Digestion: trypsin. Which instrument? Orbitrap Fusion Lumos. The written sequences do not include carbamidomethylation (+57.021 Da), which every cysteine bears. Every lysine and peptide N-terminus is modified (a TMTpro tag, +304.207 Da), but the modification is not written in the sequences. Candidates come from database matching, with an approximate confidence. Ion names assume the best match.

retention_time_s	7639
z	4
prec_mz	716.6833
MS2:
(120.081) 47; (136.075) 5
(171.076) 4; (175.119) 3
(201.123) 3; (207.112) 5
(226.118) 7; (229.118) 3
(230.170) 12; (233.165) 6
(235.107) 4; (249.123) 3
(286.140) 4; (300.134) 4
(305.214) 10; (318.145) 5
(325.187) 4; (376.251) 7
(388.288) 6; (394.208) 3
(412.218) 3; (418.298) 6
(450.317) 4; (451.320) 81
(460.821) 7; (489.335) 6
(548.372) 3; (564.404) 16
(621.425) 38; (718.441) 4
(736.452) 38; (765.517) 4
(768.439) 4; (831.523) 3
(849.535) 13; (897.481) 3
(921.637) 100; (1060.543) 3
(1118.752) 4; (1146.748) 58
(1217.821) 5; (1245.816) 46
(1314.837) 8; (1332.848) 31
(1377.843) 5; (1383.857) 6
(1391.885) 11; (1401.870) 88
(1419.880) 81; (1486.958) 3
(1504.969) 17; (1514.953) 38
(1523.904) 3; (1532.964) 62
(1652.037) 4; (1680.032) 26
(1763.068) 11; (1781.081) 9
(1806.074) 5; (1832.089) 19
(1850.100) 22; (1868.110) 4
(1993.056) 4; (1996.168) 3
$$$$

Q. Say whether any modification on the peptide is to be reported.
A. No, none.

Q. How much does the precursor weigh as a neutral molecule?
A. By the relation M = (m/z − 1.00728) × 4, M is 2862.704 Da.

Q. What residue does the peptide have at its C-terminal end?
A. The residue is lysine (K).

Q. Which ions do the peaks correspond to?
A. 120.081 (F immonium), 201.123 (internal-SI), 207.112 (internal-SF-CO), 226.118 (internal-PQ), 229.118 (internal-LD), 235.107 (internal-SF), 249.123 (internal-FT), 286.140 (internal-LDG), 305.214 (intact tag), 325.187 (internal-PQV), 376.251 (b1), 412.218 (internal-PQVS), 451.320 (y1), 489.335 (b2), 564.404 (y2), 621.425 (y3), 718.441 (y4-H2O), 736.452 (y4), 831.523 (y5-H2O), 849.535 (y5), 921.637 (b3), 1118.752 (a5), 1146.748 (b5), 1217.821 (a6), 1245.816 (b6), 1314.837 (b7-H2O), 1332.848 (b7), 1391.885 (a8), 1401.870 (b8-H2O), 1419.880 (b8), 1504.969 (a9), 1514.953 (b9-H2O), 1532.964 (b9), 1652.037 (a10), 1680.032 (b10), 1763.068 (b11-H2O), 1781.081 (b11), 1850.100 (b12-H2O), 1868.110 (b12)

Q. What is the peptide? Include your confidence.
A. ALKPQVSSIFTSFLDGLK, probability 0.99

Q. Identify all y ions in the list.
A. y1, y2, y3, y4 and y5.

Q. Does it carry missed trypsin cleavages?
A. The peptide contains none.

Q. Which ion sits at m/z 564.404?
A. Identity of m/z 564.404: y2 - the last 2 residues (LK), charge 1+.

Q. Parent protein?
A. Alkyldihydroxyacetonephosphate synthase, peroxisomal (Agps, Q8C0I1), residues 418 to 435.